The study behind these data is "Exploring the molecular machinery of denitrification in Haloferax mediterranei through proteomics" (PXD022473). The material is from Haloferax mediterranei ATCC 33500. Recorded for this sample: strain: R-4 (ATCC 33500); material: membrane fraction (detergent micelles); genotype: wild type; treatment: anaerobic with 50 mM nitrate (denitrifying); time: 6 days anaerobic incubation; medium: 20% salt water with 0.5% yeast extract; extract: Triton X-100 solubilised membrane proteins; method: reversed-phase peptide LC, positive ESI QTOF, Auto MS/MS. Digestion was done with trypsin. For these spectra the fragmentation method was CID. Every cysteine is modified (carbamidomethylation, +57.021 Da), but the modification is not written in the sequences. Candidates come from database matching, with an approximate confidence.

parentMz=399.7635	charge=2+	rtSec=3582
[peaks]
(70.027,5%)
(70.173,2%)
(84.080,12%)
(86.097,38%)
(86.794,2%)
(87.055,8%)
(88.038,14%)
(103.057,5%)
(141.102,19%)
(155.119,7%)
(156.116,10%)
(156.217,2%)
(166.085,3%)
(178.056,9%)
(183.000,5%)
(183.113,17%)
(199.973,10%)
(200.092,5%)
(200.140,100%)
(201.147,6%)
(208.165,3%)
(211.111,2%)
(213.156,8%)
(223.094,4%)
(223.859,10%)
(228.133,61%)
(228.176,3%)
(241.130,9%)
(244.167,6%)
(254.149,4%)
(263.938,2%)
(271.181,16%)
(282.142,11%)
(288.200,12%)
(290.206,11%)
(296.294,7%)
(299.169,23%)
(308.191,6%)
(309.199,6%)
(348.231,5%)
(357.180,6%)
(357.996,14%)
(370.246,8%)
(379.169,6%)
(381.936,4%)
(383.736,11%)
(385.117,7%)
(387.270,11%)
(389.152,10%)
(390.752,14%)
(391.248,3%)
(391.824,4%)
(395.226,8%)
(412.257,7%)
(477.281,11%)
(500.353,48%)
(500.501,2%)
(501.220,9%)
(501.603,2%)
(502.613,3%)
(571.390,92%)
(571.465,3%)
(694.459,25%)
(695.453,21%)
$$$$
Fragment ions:
  288.200 y2 +LR
  387.270 y3 +V
  500.353 y4 +L
  571.390 y5 +A
  228.133 b2 +NL
  299.169 b3 +A
  412.257 b4 +L
  370.246 y3-NH3
  282.142 b3-NH3
  395.226 b4-NH3
  87.055 a1
  200.140 a2
  390.752 parent-H2O²⁺
  391.248 parent-NH3²⁺
  86.097 imm L/I
Peptide: NLALVLR
Conf.: probable, 95%
Molecular formula: C36H67N11O9; Calculated mass: 797.5123 Da; Explained intensity: 54%; Cleavages seen: 4 of 6; Protein match: AarF/ABC1/UbiB kinase family protein (ubiB, I3R6Y9); Residues: 391-397; Residues whose order the peaks leave open: N1-L2, L6-R7